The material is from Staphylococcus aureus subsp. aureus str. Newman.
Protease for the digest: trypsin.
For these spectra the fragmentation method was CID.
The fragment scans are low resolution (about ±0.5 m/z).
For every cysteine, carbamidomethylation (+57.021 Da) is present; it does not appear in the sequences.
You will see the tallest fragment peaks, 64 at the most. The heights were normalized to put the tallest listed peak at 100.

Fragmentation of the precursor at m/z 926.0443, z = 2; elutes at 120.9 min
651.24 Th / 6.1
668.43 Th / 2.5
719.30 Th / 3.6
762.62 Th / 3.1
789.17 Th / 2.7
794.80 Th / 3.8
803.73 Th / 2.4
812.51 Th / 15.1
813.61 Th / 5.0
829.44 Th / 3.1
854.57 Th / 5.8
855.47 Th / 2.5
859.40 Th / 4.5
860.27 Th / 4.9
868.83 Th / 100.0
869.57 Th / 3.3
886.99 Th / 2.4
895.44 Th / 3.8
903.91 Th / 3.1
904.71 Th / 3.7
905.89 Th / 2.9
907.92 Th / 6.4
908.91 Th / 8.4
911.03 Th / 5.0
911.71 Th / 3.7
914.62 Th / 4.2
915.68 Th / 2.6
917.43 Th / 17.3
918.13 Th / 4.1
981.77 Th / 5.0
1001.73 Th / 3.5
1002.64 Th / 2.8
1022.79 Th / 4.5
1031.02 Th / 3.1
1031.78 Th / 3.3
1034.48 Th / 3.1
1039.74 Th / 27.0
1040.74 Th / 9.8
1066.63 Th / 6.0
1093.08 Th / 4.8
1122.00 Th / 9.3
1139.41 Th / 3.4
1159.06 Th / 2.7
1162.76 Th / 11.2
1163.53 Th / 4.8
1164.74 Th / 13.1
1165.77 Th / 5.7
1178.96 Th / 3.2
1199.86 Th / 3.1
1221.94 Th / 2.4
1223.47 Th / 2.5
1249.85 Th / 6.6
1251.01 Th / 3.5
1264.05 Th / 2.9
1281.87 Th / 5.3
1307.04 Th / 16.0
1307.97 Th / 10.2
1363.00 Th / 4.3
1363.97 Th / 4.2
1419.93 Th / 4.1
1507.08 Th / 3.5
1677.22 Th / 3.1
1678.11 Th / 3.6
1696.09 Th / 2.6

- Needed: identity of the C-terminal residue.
  Arginine (R)

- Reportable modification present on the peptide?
  Negative.

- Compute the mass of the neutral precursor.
  The m/z less the proton mass (1.00728), all multiplied by 2, is 1850.074 Da.

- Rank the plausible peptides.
  * DIVSIGARPINLLNSLR, probability 0.99

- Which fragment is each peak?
  868.83 -> y16++, 1039.74 -> y9, 917.43 -> precursor-H2O++, 1307.04 -> y12-NH3, 812.51 -> b8, 1307.97 -> y12-NH3 M+1, 1040.74 -> y9 M+1, 813.61 -> b8 M+1, 1363.00 -> b13, 1363.97 -> b13 M+1, 1419.93 -> y13-NH3, 1678.11 -> b16 M+1, 1677.22 -> b16, 829.44 -> y7

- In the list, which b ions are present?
  b8, b13 and b16.

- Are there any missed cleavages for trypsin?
  No.